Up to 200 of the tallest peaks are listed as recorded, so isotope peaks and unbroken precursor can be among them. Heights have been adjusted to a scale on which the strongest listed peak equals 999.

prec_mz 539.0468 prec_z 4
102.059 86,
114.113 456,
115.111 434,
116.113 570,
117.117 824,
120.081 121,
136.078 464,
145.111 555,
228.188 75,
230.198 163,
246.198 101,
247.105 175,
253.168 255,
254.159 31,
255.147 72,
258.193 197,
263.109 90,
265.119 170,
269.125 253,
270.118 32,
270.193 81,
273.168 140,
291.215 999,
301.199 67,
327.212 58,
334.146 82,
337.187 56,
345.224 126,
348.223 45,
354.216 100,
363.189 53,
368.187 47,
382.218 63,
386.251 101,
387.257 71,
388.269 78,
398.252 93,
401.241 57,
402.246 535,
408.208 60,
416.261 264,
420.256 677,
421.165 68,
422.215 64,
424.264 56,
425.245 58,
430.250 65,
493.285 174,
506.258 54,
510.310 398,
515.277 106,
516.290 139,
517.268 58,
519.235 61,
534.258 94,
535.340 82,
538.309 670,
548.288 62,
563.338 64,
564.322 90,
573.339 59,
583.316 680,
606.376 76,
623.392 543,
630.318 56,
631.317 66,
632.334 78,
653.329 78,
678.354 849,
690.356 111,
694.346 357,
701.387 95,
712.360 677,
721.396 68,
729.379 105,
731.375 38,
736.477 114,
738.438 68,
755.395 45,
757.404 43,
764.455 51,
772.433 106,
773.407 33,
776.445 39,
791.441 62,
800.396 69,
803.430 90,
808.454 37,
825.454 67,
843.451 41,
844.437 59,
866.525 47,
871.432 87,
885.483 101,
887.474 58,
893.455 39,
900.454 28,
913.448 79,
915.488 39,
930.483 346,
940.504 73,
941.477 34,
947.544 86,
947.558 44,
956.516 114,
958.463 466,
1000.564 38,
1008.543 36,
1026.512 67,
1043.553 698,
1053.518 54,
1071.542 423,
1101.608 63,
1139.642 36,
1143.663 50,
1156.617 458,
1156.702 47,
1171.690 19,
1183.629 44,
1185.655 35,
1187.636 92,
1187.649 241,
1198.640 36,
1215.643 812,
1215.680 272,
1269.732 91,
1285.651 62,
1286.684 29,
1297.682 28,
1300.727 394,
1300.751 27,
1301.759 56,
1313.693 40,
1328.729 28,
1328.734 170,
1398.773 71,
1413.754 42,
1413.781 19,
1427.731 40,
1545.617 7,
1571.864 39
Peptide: [iTRAQ4plex]-ISAFDIRPGNILEYEK[iTRAQ4plex]
Posterior probability: 99%
Elemental formula: C93[13C]6H157N23[15N]2O28
Calculated mass: 2152.1772 Da
Cleavages seen: 14 of 15
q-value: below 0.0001
Observed mass: 2152.158 Da
Ions assigned: y1 = 291.22, b5 = 678.35, tag reporter = 117.12, b10 = 1215.64, y3 = 583.32, y4 = 712.36, y2 = 420.26, tag reporter = 116.11, y2-H2O = 402.25, imm(Y) = 136.08, tag reporter = 114.11, tag reporter = 115.11, y4-H2O = 694.35, b3 = 416.26, internal PGN = 269.13, b1 = 258.19, b11 = 1328.73, a1 = 230.20, b2 = 345.22, imm(F) = 120.08, b3-H2O = 398.25, b7 = 947.54, internal IR = 270.19, a3 = 388.27, y5 = 825.45, b4 = 563.34, b9 = 1101.61, b6 = 791.44, b2-H2O = 327.21, internal IRPG = 424.26, b10-NH3 = 1198.64, internal RP = 254.16, a11 = 1300.75

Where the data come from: The sample was obtained from Acidithiobacillus ferrooxidans ATCC 53993. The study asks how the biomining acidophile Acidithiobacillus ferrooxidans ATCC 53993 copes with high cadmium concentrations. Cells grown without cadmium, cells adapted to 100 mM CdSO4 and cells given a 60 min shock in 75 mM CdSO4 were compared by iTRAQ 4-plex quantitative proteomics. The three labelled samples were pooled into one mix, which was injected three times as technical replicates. Sample conditions: strain: ATCC 53993; material: cells; itraq mix: control (114), adapted to 100 mM CdSO4 (115), 60 min shock in 75 mM CdSO4 (116). The peptides come from proteins digested with trypsin. Tandem mass spectra were obtained on TripleTOF 5600.